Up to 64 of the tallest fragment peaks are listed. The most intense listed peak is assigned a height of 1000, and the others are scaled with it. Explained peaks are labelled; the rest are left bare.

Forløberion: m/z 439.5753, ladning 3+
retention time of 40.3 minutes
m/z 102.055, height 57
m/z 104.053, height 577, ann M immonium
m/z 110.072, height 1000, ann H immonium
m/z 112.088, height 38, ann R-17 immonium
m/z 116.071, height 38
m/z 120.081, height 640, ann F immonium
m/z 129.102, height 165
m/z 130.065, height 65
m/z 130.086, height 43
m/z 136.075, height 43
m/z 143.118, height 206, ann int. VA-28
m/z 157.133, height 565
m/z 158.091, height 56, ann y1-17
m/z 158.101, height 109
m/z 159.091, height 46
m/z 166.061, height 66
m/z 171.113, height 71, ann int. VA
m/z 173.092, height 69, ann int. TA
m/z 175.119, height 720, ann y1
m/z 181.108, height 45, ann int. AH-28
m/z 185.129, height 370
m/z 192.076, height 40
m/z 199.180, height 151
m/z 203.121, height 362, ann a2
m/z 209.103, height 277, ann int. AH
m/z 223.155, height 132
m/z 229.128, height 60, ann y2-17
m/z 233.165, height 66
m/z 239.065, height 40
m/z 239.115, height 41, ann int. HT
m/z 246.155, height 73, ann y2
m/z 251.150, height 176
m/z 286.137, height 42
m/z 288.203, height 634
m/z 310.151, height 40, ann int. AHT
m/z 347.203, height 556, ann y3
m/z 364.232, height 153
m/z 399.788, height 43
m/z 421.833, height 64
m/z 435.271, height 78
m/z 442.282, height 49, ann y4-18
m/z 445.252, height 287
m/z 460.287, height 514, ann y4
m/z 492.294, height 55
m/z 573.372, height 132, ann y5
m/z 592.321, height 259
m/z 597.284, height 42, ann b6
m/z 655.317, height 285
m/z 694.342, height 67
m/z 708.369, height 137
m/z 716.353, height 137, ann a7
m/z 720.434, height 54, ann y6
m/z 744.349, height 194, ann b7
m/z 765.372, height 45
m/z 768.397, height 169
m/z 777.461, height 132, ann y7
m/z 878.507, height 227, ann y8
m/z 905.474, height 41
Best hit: MVAHTGFLLTAR (high) or MVAHTGFLITAR (very low)
Chemical formula: C59H97N17O15S; Bonds covered: 8 of 11; Neutral mass: 1315.704 Da; Order not shown by the fragments: M1-H4

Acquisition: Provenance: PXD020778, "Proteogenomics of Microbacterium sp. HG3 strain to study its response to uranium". Sample species: Microbacterium sp. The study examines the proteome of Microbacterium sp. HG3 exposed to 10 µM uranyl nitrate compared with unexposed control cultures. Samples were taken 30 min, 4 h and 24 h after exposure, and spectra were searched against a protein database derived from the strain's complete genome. Recorded for this sample: strain: HG3. The proteins had been digested by trypsin. What were the spectra measured on? Q Exactive HF.